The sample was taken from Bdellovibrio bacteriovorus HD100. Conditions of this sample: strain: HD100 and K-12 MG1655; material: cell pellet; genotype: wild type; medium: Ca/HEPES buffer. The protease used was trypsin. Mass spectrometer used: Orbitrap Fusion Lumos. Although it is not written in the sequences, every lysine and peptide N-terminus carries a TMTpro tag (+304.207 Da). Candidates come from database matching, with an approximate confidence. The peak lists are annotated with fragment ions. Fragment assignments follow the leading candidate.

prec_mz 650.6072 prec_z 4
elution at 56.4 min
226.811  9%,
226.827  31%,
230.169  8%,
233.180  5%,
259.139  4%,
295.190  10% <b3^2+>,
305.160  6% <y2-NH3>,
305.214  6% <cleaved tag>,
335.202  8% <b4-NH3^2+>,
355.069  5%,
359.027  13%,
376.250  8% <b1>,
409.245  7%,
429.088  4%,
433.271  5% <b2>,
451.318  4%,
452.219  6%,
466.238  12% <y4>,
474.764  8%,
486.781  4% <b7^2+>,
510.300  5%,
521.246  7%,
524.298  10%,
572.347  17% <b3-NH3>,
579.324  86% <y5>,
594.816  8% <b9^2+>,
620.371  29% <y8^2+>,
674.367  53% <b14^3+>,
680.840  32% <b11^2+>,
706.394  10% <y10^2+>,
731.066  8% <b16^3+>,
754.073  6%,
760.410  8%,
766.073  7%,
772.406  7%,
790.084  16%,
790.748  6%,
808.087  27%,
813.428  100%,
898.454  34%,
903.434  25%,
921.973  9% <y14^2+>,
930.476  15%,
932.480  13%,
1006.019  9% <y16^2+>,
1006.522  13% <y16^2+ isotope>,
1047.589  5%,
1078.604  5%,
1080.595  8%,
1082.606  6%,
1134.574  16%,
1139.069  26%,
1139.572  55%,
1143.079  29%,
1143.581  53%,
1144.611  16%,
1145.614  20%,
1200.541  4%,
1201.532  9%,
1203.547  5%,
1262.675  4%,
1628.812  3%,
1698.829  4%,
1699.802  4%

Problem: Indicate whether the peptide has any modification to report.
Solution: No, none.

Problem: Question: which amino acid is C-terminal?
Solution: R = arginine.

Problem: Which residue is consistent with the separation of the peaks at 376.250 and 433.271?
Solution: The gap amounts to 57.021; the matching residue is glycine (G) at residue mass 57.021.

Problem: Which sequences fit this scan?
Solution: AGRPATNSEGDLKDIGSFR, firm, 99%

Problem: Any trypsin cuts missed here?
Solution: It contains 1, located after K13.

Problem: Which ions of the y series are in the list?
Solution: y4, y5, y8, y10, y14 and y16.

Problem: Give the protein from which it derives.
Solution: Membrane-bound lytic murein transglycosylase D (mltD, Q6MNV5), residues 26 to 44.